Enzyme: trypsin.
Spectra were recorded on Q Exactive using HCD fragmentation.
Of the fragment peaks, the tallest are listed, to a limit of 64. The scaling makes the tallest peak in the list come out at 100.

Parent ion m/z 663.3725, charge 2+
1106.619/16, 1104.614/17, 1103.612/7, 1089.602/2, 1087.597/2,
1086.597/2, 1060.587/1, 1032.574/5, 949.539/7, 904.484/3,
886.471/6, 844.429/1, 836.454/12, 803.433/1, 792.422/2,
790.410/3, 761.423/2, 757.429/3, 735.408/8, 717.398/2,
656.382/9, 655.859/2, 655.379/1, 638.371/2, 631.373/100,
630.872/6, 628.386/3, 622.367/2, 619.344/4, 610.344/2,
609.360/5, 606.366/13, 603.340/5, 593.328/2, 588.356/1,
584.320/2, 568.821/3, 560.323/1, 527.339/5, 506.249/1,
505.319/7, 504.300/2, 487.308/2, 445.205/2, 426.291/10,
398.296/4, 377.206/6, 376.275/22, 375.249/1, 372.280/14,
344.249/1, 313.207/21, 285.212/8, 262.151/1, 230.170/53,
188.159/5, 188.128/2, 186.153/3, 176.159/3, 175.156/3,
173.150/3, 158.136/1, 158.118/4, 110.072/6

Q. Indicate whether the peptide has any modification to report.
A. Yes, the peptide carries a TMT 6/10/11-plex tag on the N-terminus, oxidation on M1 and a TMT 6/10/11-plex tag on K7.

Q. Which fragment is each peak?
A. 376.275 y1, 505.319 y2, 606.366 y3, 735.408 y4, 836.454 y5, 949.539 y6, 377.206 b1, 487.308 y2-H2O, 588.356 y3-H2O, 717.398 y4-H2O, 426.291 b2-CH4SO, 527.339 b3-CH4SO, 656.382 b4-CH4SO, 757.429 b5-CH4SO, 886.471 b6-CH4SO, 631.373 precursor-CH4SO++, 230.170 tag ion

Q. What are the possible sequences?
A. [+229.1629]-M[+15.9949]ITETEK[+229.1629]
Estimated probability: 0.99

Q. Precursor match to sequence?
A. m/z (calc) = 663.3730; error = -0.7 ppm.

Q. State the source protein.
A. FH1/FH2 domain-containing protein 1 (Fhod1, Q6P9Q4), residues 1046 to 1052.

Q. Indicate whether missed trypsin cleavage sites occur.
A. No missed cleavages.

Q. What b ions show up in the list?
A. b1.